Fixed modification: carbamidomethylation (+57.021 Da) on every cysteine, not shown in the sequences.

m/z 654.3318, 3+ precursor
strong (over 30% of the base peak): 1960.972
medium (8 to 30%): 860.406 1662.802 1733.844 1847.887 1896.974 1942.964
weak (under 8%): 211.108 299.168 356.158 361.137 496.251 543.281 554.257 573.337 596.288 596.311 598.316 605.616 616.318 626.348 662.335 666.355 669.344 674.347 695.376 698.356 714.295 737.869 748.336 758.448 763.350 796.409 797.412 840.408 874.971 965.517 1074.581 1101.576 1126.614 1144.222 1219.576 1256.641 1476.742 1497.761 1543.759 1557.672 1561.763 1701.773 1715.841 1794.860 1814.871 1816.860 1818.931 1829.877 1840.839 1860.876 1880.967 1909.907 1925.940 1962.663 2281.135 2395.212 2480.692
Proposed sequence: INATSHVIQHPM(+15.99)FGAGHK - very high, 99%
Elemental formula: C86H133N27O24S; Monoisotopic mass: 1959.9737 Da; Bond coverage: 10 of 17; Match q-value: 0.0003; Species: Mus musculus; Precursor neutral mass: 1959.974 Da; Residues whose order the peaks leave open: V7-H10, F13-H17
Labelled peaks:
- 211.108: b2-NH3
- 299.168: b3
- 616.318: y6
- 669.344: y12²⁺
- 737.869: y13²⁺
- 763.350: y7
- 796.409: y8-CH4SO
- 797.412: y8-CH4SO isotope
- 860.406: y8
- 1101.576: b10
- 1497.761: y14-CH4SO
- 1543.759: y14-H2O
- 1561.763: y14
- 1662.802: y15
- 1715.841: y16-H2O
- 1733.844: y16
- 1814.871: b17
- 1829.877: y17-H2O
- 1847.887: y17
- 1960.972: parent

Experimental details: The sample material stems from Mus musculus. Sample details: treatment: proximity-dependent biotinylation of Lima1 interactors; extract: anti-biotin antibody enrichment of biotinylated peptides. Digestion: trypsin. Tandem mass spectra were obtained on timsTOF Pro. Charge deconvolution was applied to those fragments whose charge was readable.